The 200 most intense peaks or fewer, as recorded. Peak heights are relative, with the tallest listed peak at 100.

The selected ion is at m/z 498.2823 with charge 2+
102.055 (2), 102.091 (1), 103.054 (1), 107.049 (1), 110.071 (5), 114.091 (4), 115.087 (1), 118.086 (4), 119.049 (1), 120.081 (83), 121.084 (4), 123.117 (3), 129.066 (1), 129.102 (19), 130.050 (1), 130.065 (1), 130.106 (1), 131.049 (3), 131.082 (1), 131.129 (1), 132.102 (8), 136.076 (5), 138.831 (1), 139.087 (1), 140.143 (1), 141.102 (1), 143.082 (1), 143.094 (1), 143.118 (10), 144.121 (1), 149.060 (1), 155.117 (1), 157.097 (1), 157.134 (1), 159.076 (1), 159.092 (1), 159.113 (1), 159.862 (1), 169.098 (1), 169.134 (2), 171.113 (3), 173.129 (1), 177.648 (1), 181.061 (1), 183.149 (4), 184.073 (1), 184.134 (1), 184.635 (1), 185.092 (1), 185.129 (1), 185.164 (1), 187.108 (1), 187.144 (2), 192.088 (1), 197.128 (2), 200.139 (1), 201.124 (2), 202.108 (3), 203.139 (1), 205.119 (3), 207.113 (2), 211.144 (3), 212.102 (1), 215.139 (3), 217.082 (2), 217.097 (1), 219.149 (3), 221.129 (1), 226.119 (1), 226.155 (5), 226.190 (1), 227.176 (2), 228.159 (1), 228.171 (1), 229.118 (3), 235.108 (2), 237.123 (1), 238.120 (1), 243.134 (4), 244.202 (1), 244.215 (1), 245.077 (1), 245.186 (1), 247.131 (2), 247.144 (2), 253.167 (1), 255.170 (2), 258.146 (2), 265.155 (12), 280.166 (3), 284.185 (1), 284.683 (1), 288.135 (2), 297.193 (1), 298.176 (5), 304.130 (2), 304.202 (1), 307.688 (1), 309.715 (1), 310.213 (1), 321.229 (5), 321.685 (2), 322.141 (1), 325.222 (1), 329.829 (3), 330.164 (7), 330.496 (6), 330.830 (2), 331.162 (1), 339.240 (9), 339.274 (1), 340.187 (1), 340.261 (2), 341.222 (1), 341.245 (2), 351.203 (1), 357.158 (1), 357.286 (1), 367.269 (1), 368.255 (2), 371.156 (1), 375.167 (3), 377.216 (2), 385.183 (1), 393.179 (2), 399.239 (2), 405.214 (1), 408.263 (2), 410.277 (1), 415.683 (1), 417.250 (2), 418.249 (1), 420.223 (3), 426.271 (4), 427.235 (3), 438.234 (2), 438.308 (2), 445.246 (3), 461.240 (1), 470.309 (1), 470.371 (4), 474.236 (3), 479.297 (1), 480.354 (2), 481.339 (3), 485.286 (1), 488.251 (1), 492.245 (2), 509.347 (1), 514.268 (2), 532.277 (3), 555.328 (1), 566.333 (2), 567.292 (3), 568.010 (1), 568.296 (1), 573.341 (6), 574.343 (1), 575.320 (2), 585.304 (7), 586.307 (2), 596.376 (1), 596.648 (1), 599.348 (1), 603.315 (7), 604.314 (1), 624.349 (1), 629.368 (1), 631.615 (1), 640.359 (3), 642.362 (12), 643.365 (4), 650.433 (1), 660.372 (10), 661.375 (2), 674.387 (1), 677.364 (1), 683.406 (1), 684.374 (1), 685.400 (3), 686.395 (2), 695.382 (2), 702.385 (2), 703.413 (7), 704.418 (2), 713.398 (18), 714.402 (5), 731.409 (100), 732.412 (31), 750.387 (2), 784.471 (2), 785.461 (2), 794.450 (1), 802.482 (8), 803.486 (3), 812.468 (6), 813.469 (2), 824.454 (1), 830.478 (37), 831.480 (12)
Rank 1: KPLSFSAVF [99%]
Modified residues: none
Intensity explained: 63%
Backbone bonds with an ion: 7 of 8
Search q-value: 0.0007
Source protein: Synergin gamma (SYNRG, Q9UMZ2)
Organism: Homo sapiens
Precursor neutral mass: 994.550 Da
Residues whose order the peaks leave open: K1-P2
Assignments: y2 (265.16); b2 (226.16); b3 (339.24); b4 (426.27); b5 (573.34); b6 (660.37); b7 (731.41); b8 (830.48); y2-H2O (247.14); y4-H2O (405.21); b3-H2O (321.23); b4-H2O (408.26); b5-H2O (555.33); b6-H2O (642.36); b6-H2O++ (321.69); b7-H2O (713.40); b8-H2O (812.47); a7 (703.41); a8 (802.48); internal SA-CO (131.08); internal AV-CO (143.12); internal SA (159.08); internal AV (171.11); internal LS-CO (173.13); internal PL-CO (183.15); internal LS (201.12); internal SF-CO (207.11); internal PL (211.14); internal SF-H2O (217.10); internal SF (235.11); internal SAV (258.15); internal PLS-H2O (280.17); internal PLS (298.18); internal SFS-H2O (304.13); internal SFS (322.14); internal SFSA (393.18); internal PLSF (445.25); internal PLSFS (532.28); internal PLSFSA (603.32); Imm-F (120.08); Imm-F isotope (121.08); internal AV-CO isotope (144.12); b5 isotope (574.34); internal PLSFSA isotope (604.31); b6-H2O isotope (643.37); b6 isotope (661.38); a7 isotope (704.42); b7-H2O isotope (714.40); b7 isotope (732.41); a8 isotope (803.49); b8-H2O isotope (813.47); b8 isotope (831.48)

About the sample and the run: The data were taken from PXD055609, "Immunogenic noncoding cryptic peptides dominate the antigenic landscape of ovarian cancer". Organism: Homo sapiens. Sample conditions: clinical group: metastatic ovarian cancer; extract: HLA class I immunopeptidome. Proteolytic digestion was not part of the sample preparation. Mass spectrometer: Orbitrap Eclipse. Fragmentation method: HCD.